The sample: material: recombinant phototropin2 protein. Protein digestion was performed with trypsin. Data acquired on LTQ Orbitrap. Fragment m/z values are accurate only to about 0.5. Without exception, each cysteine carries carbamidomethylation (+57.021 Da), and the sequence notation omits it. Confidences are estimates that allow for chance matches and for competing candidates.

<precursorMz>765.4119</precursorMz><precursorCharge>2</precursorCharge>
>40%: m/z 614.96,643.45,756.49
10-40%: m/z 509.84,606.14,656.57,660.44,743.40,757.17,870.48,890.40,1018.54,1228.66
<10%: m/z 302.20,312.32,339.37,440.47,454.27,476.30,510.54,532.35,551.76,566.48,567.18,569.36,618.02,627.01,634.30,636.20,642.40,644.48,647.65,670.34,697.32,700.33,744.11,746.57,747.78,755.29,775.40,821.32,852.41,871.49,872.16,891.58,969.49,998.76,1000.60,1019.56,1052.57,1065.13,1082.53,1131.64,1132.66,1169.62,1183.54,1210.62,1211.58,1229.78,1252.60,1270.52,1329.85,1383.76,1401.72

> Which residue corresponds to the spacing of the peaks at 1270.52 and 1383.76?
Taking the difference yields 113.24, in agreement with leucine or isoleucine (L/I), residue mass 113.08.

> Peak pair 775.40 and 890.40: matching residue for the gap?
The residue matching the gap of 115.00 is aspartate (D), residue mass 115.03.

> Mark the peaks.
302.20 = b3, 509.84 = y9 2+, 532.35 = y5, 566.48 = y10 2+, 614.96 = y11 2+, 642.40 = y6-H2O, 643.45 = y6-NH3, 644.48 = y6-NH3 isotope, 656.57 = y12-H2O 2+, 660.44 = y6, 756.49 = prec-H2O 2+, 757.17 = prec-NH3 2+, 775.40 = y7, 852.41 = b8-H2O, 870.48 = b8, 871.49 = b8 isotope, 890.40 = y8, 891.58 = y8 isotope, 1000.60 = y9-H2O, 1018.54 = y9, 1019.56 = y9 isotope, 1131.64 = y10, 1132.66 = y10 isotope, 1169.62 = b11, 1210.62 = y11-H2O, 1228.66 = y11, 1229.78 = y11 isotope, 1252.60 = b12-H2O, 1270.52 = b12, 1329.85 = y12, 1383.76 = b13

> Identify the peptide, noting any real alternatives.
TVTPIKDDQGNTIK
Confidence: very high

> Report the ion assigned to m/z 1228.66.
m/z 1228.66 is labelled y11, which refers to the last 11 residues (PIKDDQGNTIK), charge 1+.